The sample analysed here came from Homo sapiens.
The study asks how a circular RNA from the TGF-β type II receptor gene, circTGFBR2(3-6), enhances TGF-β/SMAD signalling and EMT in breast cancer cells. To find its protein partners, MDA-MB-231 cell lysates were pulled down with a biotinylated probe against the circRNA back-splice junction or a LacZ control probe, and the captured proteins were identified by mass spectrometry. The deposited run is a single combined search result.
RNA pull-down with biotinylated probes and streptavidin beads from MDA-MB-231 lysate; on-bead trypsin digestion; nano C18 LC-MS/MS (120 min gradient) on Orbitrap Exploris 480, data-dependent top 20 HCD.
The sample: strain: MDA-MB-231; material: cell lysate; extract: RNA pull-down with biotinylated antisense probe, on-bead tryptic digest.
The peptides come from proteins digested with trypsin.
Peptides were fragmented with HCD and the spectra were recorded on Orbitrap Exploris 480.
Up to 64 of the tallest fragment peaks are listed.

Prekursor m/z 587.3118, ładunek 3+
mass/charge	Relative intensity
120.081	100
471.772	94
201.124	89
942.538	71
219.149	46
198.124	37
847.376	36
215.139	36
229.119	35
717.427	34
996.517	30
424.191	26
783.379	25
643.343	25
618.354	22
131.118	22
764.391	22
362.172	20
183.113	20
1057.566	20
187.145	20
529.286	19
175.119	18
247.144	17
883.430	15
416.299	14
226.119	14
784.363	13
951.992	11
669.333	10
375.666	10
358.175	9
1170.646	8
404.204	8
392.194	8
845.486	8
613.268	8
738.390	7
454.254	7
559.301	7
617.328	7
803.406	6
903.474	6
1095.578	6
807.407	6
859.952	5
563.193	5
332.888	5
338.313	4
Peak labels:
| m/z | ion |
|---|---|
| 175.119 | y1 +R |
| 416.299 | y3 +KL |
| 618.354 | y5 +SD |
| 717.427 | y6 +V |
| 845.486 | y7 +Q |
| 942.538 | y8 +P |
| 471.772 | y8 2+ |
| 1057.566 | y9 +D |
| 529.286 | y9 2+ |
| 1170.646 | y10 +I |
| 643.343 | y11 2+ +D |
| 229.119 | b2 +EV |
| 358.175 | b3-H2O |
| 201.124 | a2 |
| 198.124 | internal-PQ-CO |
| 219.149 | internal-VF-CO |
| 226.119 | internal-PQ |
| 247.144 | internal-VF |
| 362.172 | internal-FVD |
| 120.081 | imm(F) |
First choice: EVFVDIDPQVSDKLR (99%)
Mods: none
Theoretical neutral mass: 1758.9152 Da
Matched intensity: 64%
Backbone bonds with an ion: 10 of 14
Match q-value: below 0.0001
Source protein: Protein arginine methyltransferase NDUFAF7, mitochondrial (NDUFAF7, Q7L592)
Residues: 235-249
Organism: Homo sapiens
Observed mass: 1758.914 Da
Order not fixed by the main ion series: E1-V2, F3-V4, S11-D12, K13-L14